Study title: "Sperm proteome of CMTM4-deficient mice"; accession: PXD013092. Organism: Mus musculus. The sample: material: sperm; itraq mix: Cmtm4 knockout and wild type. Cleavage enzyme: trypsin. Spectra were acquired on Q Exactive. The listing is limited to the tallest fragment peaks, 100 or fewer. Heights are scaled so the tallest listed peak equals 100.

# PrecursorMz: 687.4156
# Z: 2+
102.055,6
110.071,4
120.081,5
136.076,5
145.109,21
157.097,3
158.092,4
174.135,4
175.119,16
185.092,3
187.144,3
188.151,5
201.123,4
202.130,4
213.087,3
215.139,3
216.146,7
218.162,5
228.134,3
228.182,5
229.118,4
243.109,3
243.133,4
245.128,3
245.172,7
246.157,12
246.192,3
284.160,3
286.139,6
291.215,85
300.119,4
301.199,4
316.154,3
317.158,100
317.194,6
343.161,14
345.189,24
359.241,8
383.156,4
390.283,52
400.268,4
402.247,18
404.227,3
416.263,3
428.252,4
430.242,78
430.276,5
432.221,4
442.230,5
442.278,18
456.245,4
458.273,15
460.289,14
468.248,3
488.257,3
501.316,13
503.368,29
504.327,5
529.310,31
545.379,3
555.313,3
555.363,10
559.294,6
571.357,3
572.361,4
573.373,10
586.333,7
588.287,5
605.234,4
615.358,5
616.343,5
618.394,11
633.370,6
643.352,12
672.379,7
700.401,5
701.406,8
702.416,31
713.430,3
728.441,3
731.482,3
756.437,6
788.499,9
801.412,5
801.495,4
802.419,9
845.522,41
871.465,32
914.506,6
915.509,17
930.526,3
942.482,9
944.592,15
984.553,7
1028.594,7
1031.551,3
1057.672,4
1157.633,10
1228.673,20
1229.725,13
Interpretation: [iTRAQ4plex]-GDLVGGLDIVK[iTRAQ4plex] [99%]
Intensity explained: 57%; Cleavages seen: 10 of 10; Organism: Mus musculus; Observed mass: 1372.817 Da; Residues whose order the peaks leave open: none
What each peak is:
mz,ion
145.11,whole tag
157.10,int VG
174.14,a1
201.12,int DL-CO
202.13,b1
228.13,int GGL
229.12,int DL
286.14,int GLD
291.22,y1
317.16,b2
343.16,int GGLD
390.28,y2
402.25,a3
430.24,b3
501.32,a4
503.37,y3
529.31,b4
586.33,b5
615.36,a6
618.39,y4
643.35,b6
728.44,a7
731.48,y5
756.44,b7
788.50,y6
845.52,y7
871.47,b8
944.59,y8
984.55,b9
1057.67,y9